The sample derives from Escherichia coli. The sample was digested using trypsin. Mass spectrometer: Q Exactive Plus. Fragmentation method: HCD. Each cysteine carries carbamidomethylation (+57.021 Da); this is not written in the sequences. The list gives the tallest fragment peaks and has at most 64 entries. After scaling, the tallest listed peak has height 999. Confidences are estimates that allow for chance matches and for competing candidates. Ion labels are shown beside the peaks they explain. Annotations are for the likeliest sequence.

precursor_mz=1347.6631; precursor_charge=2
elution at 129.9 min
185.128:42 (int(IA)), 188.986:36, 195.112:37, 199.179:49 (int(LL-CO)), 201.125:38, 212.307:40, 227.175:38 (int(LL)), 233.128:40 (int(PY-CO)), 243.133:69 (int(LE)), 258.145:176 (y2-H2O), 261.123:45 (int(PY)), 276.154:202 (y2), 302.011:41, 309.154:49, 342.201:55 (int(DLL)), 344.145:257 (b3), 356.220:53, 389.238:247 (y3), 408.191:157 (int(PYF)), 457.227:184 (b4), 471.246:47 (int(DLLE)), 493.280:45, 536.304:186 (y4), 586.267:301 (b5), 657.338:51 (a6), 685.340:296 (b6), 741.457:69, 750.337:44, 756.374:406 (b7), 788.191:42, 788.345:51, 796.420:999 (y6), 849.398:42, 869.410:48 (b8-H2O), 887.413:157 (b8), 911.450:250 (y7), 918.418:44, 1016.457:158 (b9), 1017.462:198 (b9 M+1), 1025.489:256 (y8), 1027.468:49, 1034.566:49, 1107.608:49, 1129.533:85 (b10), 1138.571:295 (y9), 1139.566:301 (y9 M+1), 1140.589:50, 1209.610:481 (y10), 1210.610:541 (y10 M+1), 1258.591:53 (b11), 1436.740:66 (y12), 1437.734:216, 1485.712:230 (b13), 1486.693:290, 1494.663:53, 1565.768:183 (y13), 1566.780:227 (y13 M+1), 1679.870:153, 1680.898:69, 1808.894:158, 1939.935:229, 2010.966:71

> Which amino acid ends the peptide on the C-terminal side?
Lysine, written K.

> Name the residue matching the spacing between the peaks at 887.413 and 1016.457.
Delta = 129.044; match: glutamate (E) (residue mass 129.043).

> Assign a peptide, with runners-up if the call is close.
1. DDLLEVAMELENIALNDPYFIEK [confident]

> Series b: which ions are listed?
b3, b4, b5, b6, b7, b8, b9, b10, b11 and b13.